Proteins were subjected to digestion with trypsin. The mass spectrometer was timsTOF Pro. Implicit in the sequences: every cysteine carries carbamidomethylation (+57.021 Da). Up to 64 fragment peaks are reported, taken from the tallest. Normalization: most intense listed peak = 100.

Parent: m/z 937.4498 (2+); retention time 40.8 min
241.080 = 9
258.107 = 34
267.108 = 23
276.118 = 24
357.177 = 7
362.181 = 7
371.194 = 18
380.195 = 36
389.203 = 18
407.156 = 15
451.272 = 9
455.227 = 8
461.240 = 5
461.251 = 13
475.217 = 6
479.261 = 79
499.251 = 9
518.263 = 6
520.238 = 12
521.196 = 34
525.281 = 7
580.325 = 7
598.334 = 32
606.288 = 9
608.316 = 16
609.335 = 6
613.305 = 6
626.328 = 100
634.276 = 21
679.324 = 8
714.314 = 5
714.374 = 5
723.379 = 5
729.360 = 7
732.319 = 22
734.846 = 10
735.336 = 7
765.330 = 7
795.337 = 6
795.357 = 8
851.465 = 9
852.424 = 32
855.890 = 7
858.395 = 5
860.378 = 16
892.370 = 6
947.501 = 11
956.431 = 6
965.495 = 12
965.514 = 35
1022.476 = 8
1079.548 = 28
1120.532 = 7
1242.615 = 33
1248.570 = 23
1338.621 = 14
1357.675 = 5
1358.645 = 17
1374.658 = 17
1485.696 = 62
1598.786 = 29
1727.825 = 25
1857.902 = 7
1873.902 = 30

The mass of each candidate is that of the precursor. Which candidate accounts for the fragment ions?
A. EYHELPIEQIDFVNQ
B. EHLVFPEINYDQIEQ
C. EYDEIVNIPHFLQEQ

Candidate B, EHLVFPEINYDQIEQ. The b and y ions that match come to 1 for A, 18 for B and 4 for C.

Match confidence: very high, 99%
Interpreted peaks: y2 276.118 | y3 389.203 | y6 795.357 | y8 1022.476 | y10 1248.570 | b2 267.108 | b3 380.195 | b4 479.261 | b5 626.328 | b6 723.379 | b7 852.424 | b8 965.514 | b9 1079.548 | b10 1242.615 | b11^2 679.324 | b12 1485.696 | b13 1598.786 | b14 1727.825 | y2-H2O 258.107 | y3-H2O 371.194 | y4-H2O 499.251 | y7-NH3 892.370 | b3-H2O 362.181 | b4-H2O 461.251 | b5-H2O 608.316 | b8-H2O 947.501 | b10-NH3^2 613.305 | b12-NH3^2 734.846 | a5 598.334 | parent 1873.902 | internal EIN 357.177 | internal YDQ 407.156 | internal EINY 520.238 | internal NYDQ 521.196 | internal PEINYD 732.319